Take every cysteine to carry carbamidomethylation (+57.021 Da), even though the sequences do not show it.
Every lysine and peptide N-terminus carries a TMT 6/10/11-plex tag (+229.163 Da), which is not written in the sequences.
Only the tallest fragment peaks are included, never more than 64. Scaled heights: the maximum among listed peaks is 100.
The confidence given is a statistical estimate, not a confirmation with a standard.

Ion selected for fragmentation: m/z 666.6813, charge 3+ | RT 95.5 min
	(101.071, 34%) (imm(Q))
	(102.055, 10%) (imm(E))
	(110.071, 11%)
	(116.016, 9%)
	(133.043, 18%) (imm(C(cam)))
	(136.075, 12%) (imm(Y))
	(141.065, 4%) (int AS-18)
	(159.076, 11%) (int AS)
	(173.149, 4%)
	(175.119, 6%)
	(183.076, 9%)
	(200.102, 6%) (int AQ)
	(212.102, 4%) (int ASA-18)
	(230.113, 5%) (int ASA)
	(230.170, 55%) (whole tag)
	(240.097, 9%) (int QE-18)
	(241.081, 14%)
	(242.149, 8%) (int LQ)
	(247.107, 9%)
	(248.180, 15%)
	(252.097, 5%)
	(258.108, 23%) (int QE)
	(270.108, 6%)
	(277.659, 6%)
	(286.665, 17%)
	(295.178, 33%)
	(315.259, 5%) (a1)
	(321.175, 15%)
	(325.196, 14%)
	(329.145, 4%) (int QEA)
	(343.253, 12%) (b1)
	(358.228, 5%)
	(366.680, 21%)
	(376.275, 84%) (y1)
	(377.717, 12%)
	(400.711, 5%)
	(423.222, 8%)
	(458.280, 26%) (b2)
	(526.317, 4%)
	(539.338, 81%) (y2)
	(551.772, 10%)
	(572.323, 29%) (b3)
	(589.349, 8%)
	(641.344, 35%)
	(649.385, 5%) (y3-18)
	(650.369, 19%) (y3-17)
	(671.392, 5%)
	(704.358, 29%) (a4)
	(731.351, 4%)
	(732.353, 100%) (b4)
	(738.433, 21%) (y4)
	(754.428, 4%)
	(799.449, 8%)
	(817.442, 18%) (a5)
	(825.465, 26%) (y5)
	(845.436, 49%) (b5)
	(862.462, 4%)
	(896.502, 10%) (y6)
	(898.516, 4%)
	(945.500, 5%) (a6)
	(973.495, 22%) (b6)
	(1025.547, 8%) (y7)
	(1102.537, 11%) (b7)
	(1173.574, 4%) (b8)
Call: LDNCLQEASAQYK (99%)
Mods: only the fixed ones
Chemical formula: C80[13C]8H142N20[15N]2O28S
Precursor error: -3.7 ppm
Bonds covered: 11 of 12
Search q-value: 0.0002
Source protein: GH3 domain-containing protein (Ghdc, Q99J23)
Position in protein: 460-472
Organism: Mus musculus
Measured neutral mass: 1997.022 Da
Order not fixed by the main ion series: A10-Q11

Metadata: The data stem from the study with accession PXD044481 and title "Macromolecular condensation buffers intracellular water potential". The biological material was derived from Mus musculus. Recorded for this sample: material: primary lung fibroblasts; tmt channels: control, hypoosmotic, hyperosmotic, low temperature, high temperature (duplicates) mixed in one run. Cleavage enzyme: trypsin. The instrument was Q Exactive, and the fragmentation method was HCD.